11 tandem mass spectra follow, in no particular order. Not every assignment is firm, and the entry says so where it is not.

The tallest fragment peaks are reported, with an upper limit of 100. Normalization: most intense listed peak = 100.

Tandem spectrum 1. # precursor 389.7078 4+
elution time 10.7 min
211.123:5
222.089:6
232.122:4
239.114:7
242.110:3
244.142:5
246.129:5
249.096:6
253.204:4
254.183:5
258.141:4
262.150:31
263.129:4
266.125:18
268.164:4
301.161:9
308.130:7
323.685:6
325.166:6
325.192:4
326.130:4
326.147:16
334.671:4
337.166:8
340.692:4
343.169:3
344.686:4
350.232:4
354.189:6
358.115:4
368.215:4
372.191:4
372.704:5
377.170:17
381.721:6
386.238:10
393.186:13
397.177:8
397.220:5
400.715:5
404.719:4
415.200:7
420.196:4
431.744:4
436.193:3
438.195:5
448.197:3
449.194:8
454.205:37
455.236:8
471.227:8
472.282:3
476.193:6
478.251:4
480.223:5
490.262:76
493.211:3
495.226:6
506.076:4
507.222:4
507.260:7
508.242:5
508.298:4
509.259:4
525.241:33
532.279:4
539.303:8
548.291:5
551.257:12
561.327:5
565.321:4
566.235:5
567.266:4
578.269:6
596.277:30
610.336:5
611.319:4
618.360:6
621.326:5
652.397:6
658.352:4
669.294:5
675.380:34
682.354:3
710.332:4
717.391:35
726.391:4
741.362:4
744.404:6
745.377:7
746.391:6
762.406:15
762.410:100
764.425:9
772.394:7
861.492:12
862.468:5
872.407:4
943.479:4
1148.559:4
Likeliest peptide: STHQAAVVSK[Carbamidomethyl]IDSR
Certainty: 75%
Could also be: other 25%
Measured neutral mass: 1554.802 Da
What each peak is:
239.114: internal TH
244.142: y2-H2O
262.150: y2
263.129: b5 2+
266.125: internal HQ
308.130: b3-H2O
326.147: b3
368.215: y10 3+
372.704: y6-H2O 2+
386.238: internal SK[Carbamidomethyl]I
436.193: b4-H2O
454.205: b4
490.262: y4
525.241: b5
578.269: b6-H2O
596.277: b6
658.352: y5-NH3
675.380: y5
682.354: b13-H2O 2+
726.391: y13-NH3 2+
744.404: y6-H2O
745.377: y6-NH3
762.410: y6
861.492: y7

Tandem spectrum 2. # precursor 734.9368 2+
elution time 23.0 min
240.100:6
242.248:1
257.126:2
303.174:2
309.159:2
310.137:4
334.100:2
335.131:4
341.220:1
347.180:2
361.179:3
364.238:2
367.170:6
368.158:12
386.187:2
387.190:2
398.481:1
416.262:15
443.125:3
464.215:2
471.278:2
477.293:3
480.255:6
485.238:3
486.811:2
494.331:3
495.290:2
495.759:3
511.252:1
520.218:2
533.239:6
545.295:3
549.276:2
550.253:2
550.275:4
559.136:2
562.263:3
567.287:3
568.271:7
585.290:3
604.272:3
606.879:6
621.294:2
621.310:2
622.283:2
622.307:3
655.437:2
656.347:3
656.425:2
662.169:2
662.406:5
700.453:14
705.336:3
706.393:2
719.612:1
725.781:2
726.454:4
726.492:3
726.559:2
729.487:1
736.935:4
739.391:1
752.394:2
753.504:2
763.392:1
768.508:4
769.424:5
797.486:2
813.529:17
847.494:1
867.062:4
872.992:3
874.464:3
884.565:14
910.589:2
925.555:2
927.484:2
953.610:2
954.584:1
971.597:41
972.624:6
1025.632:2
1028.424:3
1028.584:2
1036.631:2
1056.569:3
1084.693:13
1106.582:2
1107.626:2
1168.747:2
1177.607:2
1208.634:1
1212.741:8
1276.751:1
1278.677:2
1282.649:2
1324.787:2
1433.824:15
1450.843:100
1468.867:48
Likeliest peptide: QQQLSALK[Carbamidomethyl]VLQR
Certainty: 75%
Could also be: other 25%
Measured neutral mass: 1467.859 Da
What each peak is:
240.100: b2-NH3
257.126: b2
303.174: y2
341.220: internal VLQ
367.170: b3-H2O
368.158: b3-NH3
416.262: y3
477.293: y8-H2O 2+
480.255: b4-H2O
567.287: b5-H2O
568.271: b5-NH3
585.290: b5
606.879: y10 2+
656.347: b6
700.453: y5
752.394: b7-NH3
769.424: b7
813.529: y6
884.565: y7
954.584: y8-NH3
971.597: y8
1084.693: y9
1212.741: y10
1276.751: b11-H2O
1468.867: parent

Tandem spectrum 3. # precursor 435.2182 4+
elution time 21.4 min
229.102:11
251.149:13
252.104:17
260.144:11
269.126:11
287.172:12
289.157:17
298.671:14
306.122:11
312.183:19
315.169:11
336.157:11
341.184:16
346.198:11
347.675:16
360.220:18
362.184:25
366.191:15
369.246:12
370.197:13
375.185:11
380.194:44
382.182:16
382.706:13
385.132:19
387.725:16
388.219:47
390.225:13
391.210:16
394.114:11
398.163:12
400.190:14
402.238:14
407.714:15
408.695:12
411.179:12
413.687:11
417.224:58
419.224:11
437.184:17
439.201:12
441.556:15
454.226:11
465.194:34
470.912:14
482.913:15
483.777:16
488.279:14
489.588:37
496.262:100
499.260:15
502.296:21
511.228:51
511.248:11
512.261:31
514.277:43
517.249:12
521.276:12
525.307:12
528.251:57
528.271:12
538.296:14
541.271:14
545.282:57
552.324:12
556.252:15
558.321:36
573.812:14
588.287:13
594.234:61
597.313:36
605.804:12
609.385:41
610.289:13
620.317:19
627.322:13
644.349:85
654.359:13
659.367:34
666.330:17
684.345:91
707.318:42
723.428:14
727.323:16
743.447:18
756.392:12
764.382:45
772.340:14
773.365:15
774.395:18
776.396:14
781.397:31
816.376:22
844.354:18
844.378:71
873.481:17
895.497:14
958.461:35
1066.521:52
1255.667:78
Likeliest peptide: C[Pyro-carbamidomethyl]LAHELHLHVQQNR
Certainty: 70%
Could also be: other 30%
Measured neutral mass: 1736.844 Da
What each peak is:
229.102: a2
289.157: y2
362.184: internal HEL-H2O
380.194: internal HEL
391.210: y6 2+
400.190: y3-NH3
413.687: b7-H2O 2+
417.224: y3
465.194: b4
470.912: y11 3+
517.249: internal HELH
528.251: y4-NH3
545.282: y4
588.287: b10-H2O 2+
594.234: b5
627.322: y5-NH3
644.349: y5
707.318: b6
764.382: y6-NH3
773.365: b13-H2O 2+
781.397: y6
844.378: b7
1255.667: y10-H2O

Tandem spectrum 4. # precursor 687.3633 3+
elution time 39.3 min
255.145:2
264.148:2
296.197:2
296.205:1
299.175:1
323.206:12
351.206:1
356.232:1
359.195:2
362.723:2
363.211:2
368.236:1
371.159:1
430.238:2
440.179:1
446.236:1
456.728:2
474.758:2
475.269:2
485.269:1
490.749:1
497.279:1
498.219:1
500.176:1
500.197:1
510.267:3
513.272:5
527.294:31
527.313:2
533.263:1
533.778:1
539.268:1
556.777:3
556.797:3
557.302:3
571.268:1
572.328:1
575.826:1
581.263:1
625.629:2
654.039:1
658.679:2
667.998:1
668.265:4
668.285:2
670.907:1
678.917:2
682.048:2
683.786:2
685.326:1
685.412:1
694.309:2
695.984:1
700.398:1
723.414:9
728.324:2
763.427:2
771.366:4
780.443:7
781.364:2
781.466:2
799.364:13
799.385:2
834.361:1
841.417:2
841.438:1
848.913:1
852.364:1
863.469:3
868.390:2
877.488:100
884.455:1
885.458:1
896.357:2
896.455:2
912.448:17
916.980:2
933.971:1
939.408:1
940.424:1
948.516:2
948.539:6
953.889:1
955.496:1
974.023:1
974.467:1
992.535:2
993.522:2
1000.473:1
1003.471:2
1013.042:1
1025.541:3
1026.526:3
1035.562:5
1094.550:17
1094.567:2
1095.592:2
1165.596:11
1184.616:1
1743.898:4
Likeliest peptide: APEDSWLLLSAPGPVPASPR
Certainty: 99%
Modifications: none
Chemical formula: C94H146N24O28
Bond coverage: 10 of 19
Measured neutral mass: 2059.068 Da
What each peak is:
255.145: y2-NH3
264.148: y5 2+
430.238: y4
474.758: y10 2+
500.197: b5
510.267: y5-NH3
527.294: y5
668.265: b6-H2O
678.917: y14-H2O 2+
723.414: y7
728.324: internal PEDSWL
771.366: a7
780.443: y8
781.364: b7-H2O
799.364: b7
877.488: y9
884.455: a8
912.448: b8
948.516: y10
1025.541: b9
1035.562: y11
1094.550: b10-H2O
1165.596: b11-H2O

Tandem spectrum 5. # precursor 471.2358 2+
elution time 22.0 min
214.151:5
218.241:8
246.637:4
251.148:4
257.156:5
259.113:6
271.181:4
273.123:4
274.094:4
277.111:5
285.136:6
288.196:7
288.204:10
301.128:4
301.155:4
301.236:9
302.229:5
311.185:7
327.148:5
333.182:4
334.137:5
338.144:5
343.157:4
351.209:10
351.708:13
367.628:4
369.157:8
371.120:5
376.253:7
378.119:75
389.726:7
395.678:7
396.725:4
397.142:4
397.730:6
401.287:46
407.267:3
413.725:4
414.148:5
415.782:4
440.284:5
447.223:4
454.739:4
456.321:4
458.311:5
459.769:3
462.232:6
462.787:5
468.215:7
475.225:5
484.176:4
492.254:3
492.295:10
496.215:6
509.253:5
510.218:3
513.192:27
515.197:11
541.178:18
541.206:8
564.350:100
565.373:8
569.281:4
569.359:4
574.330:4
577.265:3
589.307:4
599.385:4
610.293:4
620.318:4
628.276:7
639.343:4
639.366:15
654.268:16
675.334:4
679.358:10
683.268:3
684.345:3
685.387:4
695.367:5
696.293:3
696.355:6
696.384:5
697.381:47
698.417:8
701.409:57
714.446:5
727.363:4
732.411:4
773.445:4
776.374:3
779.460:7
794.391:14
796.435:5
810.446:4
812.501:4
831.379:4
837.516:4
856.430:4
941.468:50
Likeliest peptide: no reliable match
Measured neutral mass: 940.457 Da

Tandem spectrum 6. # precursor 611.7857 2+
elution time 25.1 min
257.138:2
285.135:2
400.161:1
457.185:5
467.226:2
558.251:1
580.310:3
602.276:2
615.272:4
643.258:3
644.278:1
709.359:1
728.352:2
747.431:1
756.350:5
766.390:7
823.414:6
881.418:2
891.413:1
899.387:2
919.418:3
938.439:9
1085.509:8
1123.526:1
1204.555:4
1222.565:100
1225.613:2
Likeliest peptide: HFD[Carbamidomethyl]WLYER
Certainty: 75%
Could also be: other 25%
Measured neutral mass: 1221.557 Da
What each peak is:
257.138: a2
285.135: b2
457.185: b3
467.226: y3
580.310: y4
615.272: a4
643.258: b4
728.352: a5
756.350: b5
766.390: y5
891.413: a6
919.418: b6
938.439: y6
1085.509: y7
1222.565: parent

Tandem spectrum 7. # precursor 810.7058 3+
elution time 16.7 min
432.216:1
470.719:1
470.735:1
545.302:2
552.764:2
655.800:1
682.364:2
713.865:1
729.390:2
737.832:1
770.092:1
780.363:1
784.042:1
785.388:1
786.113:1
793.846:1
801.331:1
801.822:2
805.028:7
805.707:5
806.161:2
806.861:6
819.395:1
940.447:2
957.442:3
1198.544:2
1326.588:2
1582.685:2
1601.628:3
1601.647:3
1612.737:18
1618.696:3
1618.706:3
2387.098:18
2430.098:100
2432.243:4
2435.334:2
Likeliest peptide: RQ[Deamidated]EQEREFQEEEEHLQER
Certainty: 10%
Could also be: RQEQ[Deamidated]EREFQEEEEHLQER 10%; RQEQER[Deamidated]EFQEEEEHLQER 10%; other 70%
The peaks do not settle the modification site.
Measured neutral mass: 2429.096 Da
What each peak is, assuming the first:
432.216: y3
470.735: y7 2+
545.302: y4
552.764: b8 2+
682.364: y5
801.331: b12-H2O 2+
801.822: b12-NH3 2+
805.028: parent-NH3 3+
940.447: y7
957.442: b7
1198.544: y9
1326.588: y10
2430.098: parent

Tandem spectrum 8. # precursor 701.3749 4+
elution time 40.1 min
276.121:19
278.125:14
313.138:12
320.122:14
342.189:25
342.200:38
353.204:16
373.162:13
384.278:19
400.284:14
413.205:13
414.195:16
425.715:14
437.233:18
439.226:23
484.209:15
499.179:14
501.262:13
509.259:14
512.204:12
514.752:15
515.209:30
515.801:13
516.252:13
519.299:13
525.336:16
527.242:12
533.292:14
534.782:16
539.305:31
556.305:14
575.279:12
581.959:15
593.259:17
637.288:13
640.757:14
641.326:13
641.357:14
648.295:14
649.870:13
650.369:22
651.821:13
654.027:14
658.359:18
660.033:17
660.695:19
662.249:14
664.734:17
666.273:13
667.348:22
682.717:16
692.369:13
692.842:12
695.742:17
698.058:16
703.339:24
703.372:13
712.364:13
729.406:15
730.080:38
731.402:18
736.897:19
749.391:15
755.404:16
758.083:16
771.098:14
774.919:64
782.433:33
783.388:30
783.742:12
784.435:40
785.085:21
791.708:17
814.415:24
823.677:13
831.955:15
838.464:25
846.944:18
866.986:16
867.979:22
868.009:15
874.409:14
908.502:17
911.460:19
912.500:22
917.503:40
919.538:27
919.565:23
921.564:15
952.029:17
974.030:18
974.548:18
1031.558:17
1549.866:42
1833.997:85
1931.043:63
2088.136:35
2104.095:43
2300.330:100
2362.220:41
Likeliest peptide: DILVGENDLTALSYLHEPAVLHNLR
Certainty: 90%
Modifications: none
Chemical formula: C125H200N34O39
Bond coverage: 9 of 24
Measured neutral mass: 2801.470 Da
What each peak is:
342.200: b3
539.305: y4
641.357: y11-NH3 2+
649.870: y11 2+
731.402: y12 2+
774.919: y13 2+
866.986: y15 2+
908.502: y16-H2O 2+
917.503: y16 2+
1031.558: y18 2+
1833.997: y16
2362.220: y21

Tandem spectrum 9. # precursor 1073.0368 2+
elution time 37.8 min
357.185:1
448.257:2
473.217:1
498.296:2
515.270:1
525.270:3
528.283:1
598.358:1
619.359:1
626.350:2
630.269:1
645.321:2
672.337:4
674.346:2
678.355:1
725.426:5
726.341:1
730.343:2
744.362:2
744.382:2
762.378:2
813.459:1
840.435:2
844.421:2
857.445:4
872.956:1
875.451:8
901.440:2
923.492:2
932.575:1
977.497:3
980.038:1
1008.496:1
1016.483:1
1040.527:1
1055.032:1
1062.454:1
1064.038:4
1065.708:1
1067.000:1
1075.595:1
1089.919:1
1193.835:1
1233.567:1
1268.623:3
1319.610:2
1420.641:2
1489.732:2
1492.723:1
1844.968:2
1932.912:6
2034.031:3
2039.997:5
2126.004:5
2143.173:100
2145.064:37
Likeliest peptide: IVGLDQVTGM[Carbamidomethyl]TETAFGSAYK
Certainty: 25%
Could also be: IVGLDQVTGMTE[Carbamidomethyl]TAFGSAYK 10%; other 65%
The peaks do not settle the modification site.
Measured neutral mass: 2144.059 Da
What each peak is, assuming the first:
498.296: b5
525.270: y5
598.358: a6
626.350: b6
672.337: y6
725.426: b7
726.341: y7-NH3
844.421: y8
1016.483: y19 2+
1064.038: parent-H2O 2+
1319.610: y12
1420.641: y13
1932.912: y18
2145.064: parent

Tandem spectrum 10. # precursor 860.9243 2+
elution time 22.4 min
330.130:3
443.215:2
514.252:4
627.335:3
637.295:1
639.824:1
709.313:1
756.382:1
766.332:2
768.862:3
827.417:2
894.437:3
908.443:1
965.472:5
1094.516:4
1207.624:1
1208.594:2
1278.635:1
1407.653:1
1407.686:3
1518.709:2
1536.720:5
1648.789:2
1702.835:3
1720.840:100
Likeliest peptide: ALEEALEAKEE[Carbamidomethyl]FER
Certainty: 35%
Could also be: ALEEALEAKEEFE[Carbamidomethyl]R 35%; other 30%
The peaks do not settle the modification site.
Measured neutral mass: 1719.834 Da
What each peak is, assuming the first:
330.130: internal EEA
443.215: b4
514.252: b5
627.335: b6
637.295: y4
639.824: y10 2+
756.382: b7
766.332: y5
768.862: y12 2+
827.417: b8
894.437: y6
965.472: y7
1094.516: y8
1278.635: y10
1407.686: y11
1518.709: y12-H2O
1536.720: y12
1720.840: parent

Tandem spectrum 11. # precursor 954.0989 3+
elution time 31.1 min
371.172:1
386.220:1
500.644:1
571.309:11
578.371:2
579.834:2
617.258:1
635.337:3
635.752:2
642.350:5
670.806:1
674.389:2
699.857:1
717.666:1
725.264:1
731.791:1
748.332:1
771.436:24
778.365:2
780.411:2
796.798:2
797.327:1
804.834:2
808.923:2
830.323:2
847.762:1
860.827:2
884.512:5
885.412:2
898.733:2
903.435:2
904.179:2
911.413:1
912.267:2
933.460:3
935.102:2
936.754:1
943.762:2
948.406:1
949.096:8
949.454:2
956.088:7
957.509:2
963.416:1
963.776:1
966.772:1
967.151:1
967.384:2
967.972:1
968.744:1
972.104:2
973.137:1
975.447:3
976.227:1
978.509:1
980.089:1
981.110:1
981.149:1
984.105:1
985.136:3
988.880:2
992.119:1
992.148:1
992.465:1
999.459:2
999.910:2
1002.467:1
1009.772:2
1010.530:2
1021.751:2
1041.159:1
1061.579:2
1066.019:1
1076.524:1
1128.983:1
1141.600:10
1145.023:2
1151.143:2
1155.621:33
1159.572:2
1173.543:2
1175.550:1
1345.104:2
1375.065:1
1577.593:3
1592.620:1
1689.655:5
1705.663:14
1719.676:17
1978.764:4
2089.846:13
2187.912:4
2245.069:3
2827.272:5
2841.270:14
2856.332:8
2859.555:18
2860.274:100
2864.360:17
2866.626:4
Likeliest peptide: TAGLC[Carbamidomethyl]E[Methyl]GC[Carbamidomethyl]HEADFEQPC[Carbamidomethyl]LPADSLLR
Certainty: 25%
Could also be: TAGLC[Carbamidomethyl]EGC[Carbamidomethyl]HE[Methyl]ADFEQPC[Carbamidomethyl]LPADSLLR 5%; TAGLC[Carbamidomethyl]EGC[Carbamidomethyl]HEAD[Methyl]FEQPC[Carbamidomethyl]LPADSLLR 5%; other 65%
The peaks do not settle the modification site.
Measured neutral mass: 2859.275 Da
What each peak is, assuming the first:
371.172: internal PC[Carbamidomethyl]L
386.220: y7 2+
571.309: y10 2+
635.337: y11 2+
674.389: y6
699.857: y12 2+
731.791: b13 2+
771.436: y7
884.512: y8
948.406: parent-NH3 3+
988.880: b17 2+
999.459: y17 2+
1141.600: y10
1719.676: b15
2089.846: b18
2860.274: parent

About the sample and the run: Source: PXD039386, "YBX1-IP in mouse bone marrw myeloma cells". Sample source (organism): Mus musculus. Proteins interacting with YBX1 were immunoprecipitated from total lysate of mouse bone marrow myeloma cells using a YBX1 antibody and identified by mass spectrometry. The sample: material: bone marrow myeloma cells; treatment: immunoprecipitation with anti-YBX1 antibody; extract: YBX1 immunoprecipitate, in-gel trypsin digest. Protease: trypsin. Fragment spectra were generated by CID and measured on Q Exactive HF.